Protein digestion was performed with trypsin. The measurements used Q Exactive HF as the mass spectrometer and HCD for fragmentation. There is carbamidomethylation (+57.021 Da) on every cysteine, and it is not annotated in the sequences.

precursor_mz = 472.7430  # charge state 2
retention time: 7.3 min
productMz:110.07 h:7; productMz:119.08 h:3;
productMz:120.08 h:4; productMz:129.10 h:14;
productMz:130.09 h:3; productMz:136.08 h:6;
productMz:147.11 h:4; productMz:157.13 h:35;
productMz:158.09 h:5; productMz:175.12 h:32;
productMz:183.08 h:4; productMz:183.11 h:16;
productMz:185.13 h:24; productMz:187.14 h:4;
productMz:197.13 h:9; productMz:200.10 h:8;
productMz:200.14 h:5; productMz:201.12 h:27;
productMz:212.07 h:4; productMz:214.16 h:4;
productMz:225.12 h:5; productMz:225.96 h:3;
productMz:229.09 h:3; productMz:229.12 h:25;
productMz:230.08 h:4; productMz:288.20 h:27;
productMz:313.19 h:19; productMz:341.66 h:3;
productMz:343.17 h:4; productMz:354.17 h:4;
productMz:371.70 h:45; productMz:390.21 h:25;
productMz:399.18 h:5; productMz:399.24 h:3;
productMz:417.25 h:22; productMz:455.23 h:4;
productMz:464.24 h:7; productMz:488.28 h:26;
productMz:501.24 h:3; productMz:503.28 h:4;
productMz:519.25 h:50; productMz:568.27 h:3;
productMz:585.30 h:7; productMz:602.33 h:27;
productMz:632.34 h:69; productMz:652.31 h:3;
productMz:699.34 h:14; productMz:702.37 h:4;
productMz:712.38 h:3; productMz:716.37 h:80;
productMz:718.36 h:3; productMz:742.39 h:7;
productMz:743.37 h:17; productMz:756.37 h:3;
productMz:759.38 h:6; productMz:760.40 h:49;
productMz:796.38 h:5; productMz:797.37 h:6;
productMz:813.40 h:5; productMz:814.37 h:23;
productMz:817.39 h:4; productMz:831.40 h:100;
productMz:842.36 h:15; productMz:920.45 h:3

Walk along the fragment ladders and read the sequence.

Neutral mass 943.471 Da (precursor m/z 472.7430, 2+).

In the y series, reading runs from the C-terminus and begins at water plus a proton (19.018):
y1 175.12: +156.10 = R
y2 288.20: +113.08 = L/I
y3 417.25: +129.05 = E
y4 488.28: +71.03 = A
y5 602.33: +114.05 = N
y6 716.37: +114.04 = N
y7 831.40: +115.03 = D
From the last y ion to the intact peptide (MH+): 113.08 = L/I

b series from the N-terminal end, starting value H+ (1.007):
b2 229.12: +228.11 = a gap that fits D + L/I, or E + V, or M + P (order open)
b3 343.17: +114.05 = N

The matching sequence is LDNNAELR, which has a calculated mass of 943.472 Da. Caveat: nothing in these steps tells L from I.

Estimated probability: 0.99
Matched peaks: 831.40 = y7, 716.37 = y6, 175.12 = y1, 602.33 = y5, 201.12 = a2, 288.20 = y2, 488.28 = y4, 229.12 = b2, 814.37 = y7-NH3, 417.25 = y3, 699.34 = y6-NH3, 585.30 = y5-NH3, 464.24 = parent-NH3²⁺, 158.09 = y1-NH3, 230.08 = internal-DN, 343.17 = b3, 399.24 = y3-H2O, 229.09 = internal-NN